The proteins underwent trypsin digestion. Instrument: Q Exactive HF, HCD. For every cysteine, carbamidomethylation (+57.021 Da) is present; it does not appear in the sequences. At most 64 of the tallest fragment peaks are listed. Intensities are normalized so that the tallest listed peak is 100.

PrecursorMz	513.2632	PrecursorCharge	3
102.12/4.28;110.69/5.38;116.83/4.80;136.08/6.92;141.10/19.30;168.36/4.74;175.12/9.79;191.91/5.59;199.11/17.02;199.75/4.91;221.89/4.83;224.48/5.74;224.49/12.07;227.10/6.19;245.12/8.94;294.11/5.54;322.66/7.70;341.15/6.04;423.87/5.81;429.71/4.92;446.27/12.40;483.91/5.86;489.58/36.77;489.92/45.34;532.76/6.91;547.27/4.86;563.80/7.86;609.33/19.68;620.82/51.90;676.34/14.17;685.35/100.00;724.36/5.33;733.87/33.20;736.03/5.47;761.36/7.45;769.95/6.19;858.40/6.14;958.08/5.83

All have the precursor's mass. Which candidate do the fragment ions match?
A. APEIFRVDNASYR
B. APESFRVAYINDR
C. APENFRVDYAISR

The answer is C, APENFRVDYAISR. The b and y ions that match come to 4 for A, 4 for B and 8 for C.

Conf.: confident
Marked peaks:
immonium Y: 136.08
a2: 141.10
y1: 175.12
int(PE-28): 199.11
int(PE): 227.10
y2-17: 245.12
int(PEN): 341.15
y4: 446.27
y12(3+): 489.58
y12(3+) 13C: 489.92
int(ENFR): 547.27
y9(2+): 563.80
y5: 609.33
y10(2+): 620.82
y11-18(2+): 676.34
y11(2+): 685.35
y6: 724.36
y12(2+): 733.87